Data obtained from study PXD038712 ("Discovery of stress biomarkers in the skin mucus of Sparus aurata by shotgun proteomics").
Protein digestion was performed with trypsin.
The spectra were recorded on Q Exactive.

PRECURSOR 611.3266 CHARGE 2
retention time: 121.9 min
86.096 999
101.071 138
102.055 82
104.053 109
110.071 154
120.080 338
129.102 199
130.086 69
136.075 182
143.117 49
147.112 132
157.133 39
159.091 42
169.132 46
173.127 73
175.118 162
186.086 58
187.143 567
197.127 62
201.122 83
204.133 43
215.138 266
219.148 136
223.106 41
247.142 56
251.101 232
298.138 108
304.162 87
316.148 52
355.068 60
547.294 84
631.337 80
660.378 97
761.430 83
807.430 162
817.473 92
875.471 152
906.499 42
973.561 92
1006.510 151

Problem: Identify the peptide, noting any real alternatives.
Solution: DSLVFLVDASR - probable

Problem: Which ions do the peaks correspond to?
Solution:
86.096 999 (Imm-L/I)
101.071 138 (unknown)
102.055 82 (unknown)
104.053 109 (unknown)
110.071 154 (unknown)
120.080 338 (Imm-F)
129.102 199 (unknown)
130.086 69 (unknown)
136.075 182 (unknown)
143.117 49 (unknown)
147.112 132 (unknown)
157.133 39 (unknown)
159.091 42 (unknown)
169.132 46 (unknown)
173.127 73 (unknown)
175.118 162 (y1)
186.086 58 (unknown)
187.143 567 (unknown)
197.127 62 (unknown)
201.122 83 (unknown)
204.133 43 (unknown)
215.138 266 (unknown)
219.148 136 (unknown)
223.106 41 (unknown)
247.142 56 (unknown)
251.101 232 (unknown)
298.138 108 (b3-18)
304.162 87 (unknown)
316.148 52 (b3)
355.068 60 (unknown)
547.294 84 (unknown)
631.337 80 (unknown)
660.378 97 (unknown)
761.430 83 (unknown)
807.430 162 (y7)
817.473 92 (unknown)
875.471 152 (unknown)
906.499 42 (y8)
973.561 92 (unknown)
1006.510 151 (unknown)
Apparently also in the isolation window: TLMNTIMQLR (2+, m/z 610.83): b2 (215.138), y5 (660.378), y6 (761.430), y7 (875.471), y8 (1006.510)